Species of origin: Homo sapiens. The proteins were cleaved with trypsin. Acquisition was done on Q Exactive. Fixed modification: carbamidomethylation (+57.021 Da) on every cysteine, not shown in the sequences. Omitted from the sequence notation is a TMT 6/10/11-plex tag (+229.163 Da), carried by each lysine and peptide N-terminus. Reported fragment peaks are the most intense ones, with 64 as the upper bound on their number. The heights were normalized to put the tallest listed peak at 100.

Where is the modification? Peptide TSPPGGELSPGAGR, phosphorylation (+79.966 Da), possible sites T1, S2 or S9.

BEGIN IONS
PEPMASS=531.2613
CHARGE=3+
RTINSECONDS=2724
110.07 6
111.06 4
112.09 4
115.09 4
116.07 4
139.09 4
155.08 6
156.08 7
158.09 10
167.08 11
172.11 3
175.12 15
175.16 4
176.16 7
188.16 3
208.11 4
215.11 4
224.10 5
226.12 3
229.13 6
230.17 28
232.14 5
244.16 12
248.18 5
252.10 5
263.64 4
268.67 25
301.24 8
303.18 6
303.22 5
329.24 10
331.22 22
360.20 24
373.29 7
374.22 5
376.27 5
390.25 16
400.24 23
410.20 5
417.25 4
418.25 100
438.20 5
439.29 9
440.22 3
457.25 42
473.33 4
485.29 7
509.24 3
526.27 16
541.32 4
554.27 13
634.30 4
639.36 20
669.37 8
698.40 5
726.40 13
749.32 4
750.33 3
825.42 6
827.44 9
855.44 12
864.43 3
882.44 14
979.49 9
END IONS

Site: S9. Peptide: TSPPGGELS[Phospho]PGAGR. A fit to b2 at 418.25, b6 at 726.40 and b7 at 855.44 is obtained with S9 and not with S2. Modification at S9 explains b1 at 331.22, b2 at 418.25 and b6 at 726.40; modification at T1 does not.

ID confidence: near certain, 99%
Fragment ions: b2 418.25, y5 457.25, cleaved tag 230.17, y4 360.20, b2-H2O 400.24, b1 331.22, y7-H3PO4 639.36, a2 390.25, y6-H3PO4 526.27, y1 175.12, y10-H3PO4 882.44, b6 726.40, b7 855.44, y1-NH3 158.09, y11-H3PO4 979.49, a7 827.44, b5 669.37, internal-PG 155.08, y3 303.18, y5++ 229.13, y9-H3PO4 825.42, internal-PPGGE 438.20, a6 698.40, a1 303.22, y2 232.14, y2-NH3 215.11, imm(R-NH3) 112.09, y6-H3PO4++ 263.64, y5-NH3 440.22, internal-PGA 226.12